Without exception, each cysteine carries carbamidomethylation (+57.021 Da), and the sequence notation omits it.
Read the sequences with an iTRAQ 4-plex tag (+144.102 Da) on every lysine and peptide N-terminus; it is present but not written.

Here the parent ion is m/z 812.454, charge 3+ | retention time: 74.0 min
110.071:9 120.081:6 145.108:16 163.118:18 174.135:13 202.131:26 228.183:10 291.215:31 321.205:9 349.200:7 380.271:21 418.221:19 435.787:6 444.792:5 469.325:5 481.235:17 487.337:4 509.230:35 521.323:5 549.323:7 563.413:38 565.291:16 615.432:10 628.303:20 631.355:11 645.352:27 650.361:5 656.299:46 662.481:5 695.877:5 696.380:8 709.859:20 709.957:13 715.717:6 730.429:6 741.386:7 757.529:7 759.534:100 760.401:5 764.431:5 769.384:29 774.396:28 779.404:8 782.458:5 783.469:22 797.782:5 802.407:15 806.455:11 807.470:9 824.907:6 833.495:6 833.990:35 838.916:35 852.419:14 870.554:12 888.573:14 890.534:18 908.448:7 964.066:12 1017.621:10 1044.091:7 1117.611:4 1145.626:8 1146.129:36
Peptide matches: {"GFCFITFKEEEPVKK": 0.99}
Elemental formula: C103[13C]12H179N23[15N]4O28S
Calculated monoisotopic mass: 2434.3418 Da
Intensity explained: 71%
Bond coverage: 13 of 14
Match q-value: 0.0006
Observed mass: 2434.340 Da
Order taken from the database: F7-K8
Annotation:
110.071 9 unknown
120.081 6 Imm-F
145.108 16 cleaved tag
163.118 18 unknown
174.135 13 a1
202.131 26 b1
228.183 10 unknown
291.215 31 y1
321.205 9 a2
349.200 7 b2
380.271 21 y4²⁺
418.221 19 unknown
435.787 6 y5-H2O²⁺
444.792 5 y5²⁺
469.325 5 int PVK
481.235 17 a3
487.337 4 unknown
509.230 35 b3
521.323 5 int TFK
549.323 7 int FKE
563.413 38 y2
565.291 16 unknown
615.432 10 unknown
628.303 20 a4
631.355 11 unknown
645.352 27 b8²⁺
650.361 5 int TFKE
656.299 46 b4
662.481 5 y3
695.877 5 unknown
696.380 8 unknown
709.859 20 unknown
709.957 13 unknown
715.717 6 unknown
730.429 6 unknown
741.386 7 a5
757.529 7 unknown
759.534 100 y4
760.401 5 unknown
764.431 5 unknown
769.384 29 b5
774.396 28 b10²⁺
779.404 8 unknown
782.458 5 unknown
783.469 22 y9²⁺
797.782 5 unknown
802.407 15 unknown
806.455 11 precursor-H2O³⁺
807.470 9 unknown
824.907 6 unknown
833.495 6 unknown
833.990 35 y10²⁺
838.916 35 b11²⁺
852.419 14 b6-H2O
870.554 12 unknown
888.573 14 y5
890.534 18 y11²⁺
908.448 7 unknown
964.066 12 y12²⁺
1017.621 10 y6
1044.091 7 y13²⁺
1117.611 4 y14²⁺
1145.626 8 unknown
1146.129 36 unknown

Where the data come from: The sample comes from Homo sapiens. Digested with trypsin. Acquisition instrument: LTQ Orbitrap Velos.